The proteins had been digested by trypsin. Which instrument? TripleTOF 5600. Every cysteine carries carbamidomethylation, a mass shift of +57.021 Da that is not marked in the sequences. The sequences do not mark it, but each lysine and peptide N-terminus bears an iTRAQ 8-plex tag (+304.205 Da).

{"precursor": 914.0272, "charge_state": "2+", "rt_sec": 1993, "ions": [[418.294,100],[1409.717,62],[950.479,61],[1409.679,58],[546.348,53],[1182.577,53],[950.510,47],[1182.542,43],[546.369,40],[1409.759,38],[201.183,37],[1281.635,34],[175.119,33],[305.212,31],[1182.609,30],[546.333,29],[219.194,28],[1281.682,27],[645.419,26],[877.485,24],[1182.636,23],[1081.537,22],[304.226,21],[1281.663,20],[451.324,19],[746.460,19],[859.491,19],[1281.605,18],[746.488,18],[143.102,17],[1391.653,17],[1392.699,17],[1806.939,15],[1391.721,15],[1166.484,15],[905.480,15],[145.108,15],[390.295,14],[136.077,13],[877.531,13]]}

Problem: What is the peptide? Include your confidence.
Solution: LQVTMPSYVSLER - 99%

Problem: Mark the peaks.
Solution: 418.294 b1+, 1409.717 y12+, 950.479 y8+, 546.348 b2+, 1182.577 y10+, 175.119 y1+, 305.212 tag ion, 645.419 b3+, 1081.537 y9+, 1281.663 y11+, 746.460 b4+, 859.491 b5-H2O+, 1392.699 y12-NH3+, 1391.721 y12-H2O+, 905.480 precursor-NH3++, 390.295 a1+, 136.077 immonium Y

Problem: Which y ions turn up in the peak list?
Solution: y1, y8, y9, y10, y11 and y12.